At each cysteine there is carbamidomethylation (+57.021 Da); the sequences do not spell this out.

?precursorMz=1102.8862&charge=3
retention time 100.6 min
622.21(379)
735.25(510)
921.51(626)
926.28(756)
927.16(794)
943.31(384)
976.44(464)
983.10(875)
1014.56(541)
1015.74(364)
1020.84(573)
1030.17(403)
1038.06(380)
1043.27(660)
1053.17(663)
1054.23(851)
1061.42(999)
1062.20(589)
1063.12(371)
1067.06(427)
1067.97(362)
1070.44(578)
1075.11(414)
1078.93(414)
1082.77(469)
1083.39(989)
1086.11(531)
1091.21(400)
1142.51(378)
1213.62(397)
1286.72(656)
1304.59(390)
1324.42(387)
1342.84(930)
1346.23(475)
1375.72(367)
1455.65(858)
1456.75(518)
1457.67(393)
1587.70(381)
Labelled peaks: {"622.21": "y_5+", "735.25": "y_6+", "926.28": "y_16++", "943.31": "b_10+", "976.44": "y_8+", "983.10": "y_17++", "1014.56": "b_11+", "1015.74": "b_11+ isotope", "1083.39": "y_19++", "1142.51": "b_12+", "1213.62": "b_13+", "1286.72": "b_25++", "1304.59": "y_11+", "1455.65": "b_15+", "1456.75": "b_15+ isotope"}
Plausible peptides: {"LDGLVSSAAEAQAELPDSTFTVQQLIDNFAR": "highly likely, 90%"}
Modifications: none
Calculated monoisotopic mass: 3305.6416 Da
Mass error: -1.4 ppm
Explained intensity: 39%
Bond coverage: 10 of 30
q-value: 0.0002
Stretches of unproven order: L1-E10, P16-F20, T21-Q23, Q24-L25, D27-R31

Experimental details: Protease for the digest: trypsin. Fragmentation method: CID. Fragment tolerance: 0.5 m/z.